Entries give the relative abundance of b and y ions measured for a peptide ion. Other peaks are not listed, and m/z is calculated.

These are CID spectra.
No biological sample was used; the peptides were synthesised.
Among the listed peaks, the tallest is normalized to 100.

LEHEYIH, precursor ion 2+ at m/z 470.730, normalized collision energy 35
156.077, 13 (y_1)
243.134, 7 (b_2)
269.161, 1 (y_2)
349.666, 100 (y_5++)
380.193, 8 (b_3)
393.195, 2 (b_6++)
414.188, 8 (y_6++)
432.224, 5 (y_3)
509.235, 2 (b_4)
561.267, 11 (y_4)
672.299, 4 (b_5)
698.326, 24 (y_5)
785.383, 16 (b_6)

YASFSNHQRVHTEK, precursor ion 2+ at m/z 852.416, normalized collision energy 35
276.155, 2 (y_2)
322.140, 2 (b_3)
377.203, 20 (y_3)
514.262, 21 (y_4)
517.778, 2 (y_8++)
595.789, 4 (b_10++)
613.330, 9 (y_5)
618.316, 5 (y_10++)
664.318, 17 (b_11++)
670.283, 2 (b_6)
691.850, 4 (y_11++)
714.842, 18 (b_12++)
735.366, 28 (y_12++)
769.432, 17 (y_6)
770.884, 48 (y_13++)
779.363, 100 (b_13++)
807.342, 18 (b_7)
897.490, 13 (y_7)
935.401, 10 (b_8)
1034.549, 16 (y_8)
1091.502, 18 (b_9)
1148.592, 5 (y_9)
1190.570, 38 (b_10)
1235.624, 7 (y_10)
1327.629, 21 (b_11)
1557.719, 1 (b_13)

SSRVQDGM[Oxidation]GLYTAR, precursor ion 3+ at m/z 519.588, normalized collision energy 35
175.119, 1 (y_1)
246.156, 2 (y_2)
255.637, 2 (y_4++)
312.179, 1 (y_5++)
331.172, 1 (b_3)
340.690, 2 (y_6++)
347.204, 15 (y_3)
365.678, 2 (b_7++)
414.208, 7 (y_7++)
430.241, 13 (b_4)
439.195, 17 (b_8++)
442.718, 5 (y_8++)
467.706, 8 (b_9++)
500.232, 5 (y_9++)
510.267, 100 (y_4)
558.299, 8 (b_5)
564.261, 1 (y_10++)
605.780, 5 (b_11++)
613.795, 1 (y_11++)
623.351, 6 (y_5)
656.304, 2 (b_12++)
673.326, 6 (b_6)
680.373, 29 (y_6)
691.846, 3 (y_12++)
730.348, 4 (b_7)
827.408, 2 (y_7)
877.383, 2 (b_8)
934.405, 3 (b_9)

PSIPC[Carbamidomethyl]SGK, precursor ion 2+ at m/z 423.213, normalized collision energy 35
185.092, 16 (b_2)
291.166, 2 (y_3)
298.176, 11 (b_3)
331.171, 2 (y_6++)
451.197, 1 (y_4)
548.250, 100 (y_5)
661.334, 25 (y_6)
748.366, 18 (y_7)

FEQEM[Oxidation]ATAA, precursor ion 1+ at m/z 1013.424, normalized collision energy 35
405.177, 2 (b_3)
480.212, 2 (y_5)
534.219, 1 (b_4)
609.255, 2 (y_6)
681.255, 4 (b_5)
737.313, 4 (y_7)
752.292, 18 (b_6)
853.340, 29 (b_7)
866.356, 3 (y_8)
924.377, 100 (b_8)

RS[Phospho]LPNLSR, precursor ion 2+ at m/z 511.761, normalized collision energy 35
175.119, 28 (y_1)
245.143, 7 (y_4++)
262.151, 16 (y_2)
267.625, 1 (b_4++)
324.107, 47 (b_2)
324.647, 7 (b_5++)
350.211, 2 (y_6++)
375.235, 8 (y_3)
381.189, 1 (b_6++)
424.705, 10 (b_7++)
433.710, 14 (y_7++)
437.191, 9 (b_3)
489.278, 19 (y_4)
534.244, 3 (b_4)
586.331, 100 (y_5)
648.286, 12 (b_5)
699.415, 77 (y_6)
761.371, 18 (b_6)
848.403, 20 (b_7)
866.413, 13 (y_7)

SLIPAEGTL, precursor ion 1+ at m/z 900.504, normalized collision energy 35
419.214, 1 (y_4)
482.297, 2 (b_5)
587.304, 100 (y_6)
611.340, 7 (b_6)
668.361, 3 (b_7)
700.388, 9 (y_7)
769.409, 15 (b_8)

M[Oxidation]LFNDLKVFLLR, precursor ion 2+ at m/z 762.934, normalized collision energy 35
261.127, 13 (b_2)
288.203, 16 (y_2)
401.287, 22 (y_3)
408.195, 27 (b_3)
439.726, 1 (b_7++)
444.805, 4 (y_7++)
489.260, 2 (b_8++)
502.319, 6 (y_8++)
522.238, 7 (b_4)
548.355, 92 (y_4)
559.340, 17 (y_9++)
562.794, 4 (b_9++)
619.336, 12 (b_10++)
632.874, 100 (y_10++)
637.265, 34 (b_5)
647.424, 87 (y_5)
675.878, 8 (b_11++)
689.416, 19 (y_11++)
750.349, 13 (b_6)
775.519, 54 (y_6)
878.444, 7 (b_7)
888.603, 79 (y_7)
977.512, 26 (b_8)
1003.630, 39 (y_8)
1117.673, 66 (y_9)
1124.581, 10 (b_9)
1237.665, 10 (b_10)
1264.741, 50 (y_10)
1350.749, 11 (b_11)
1377.825, 3 (y_11)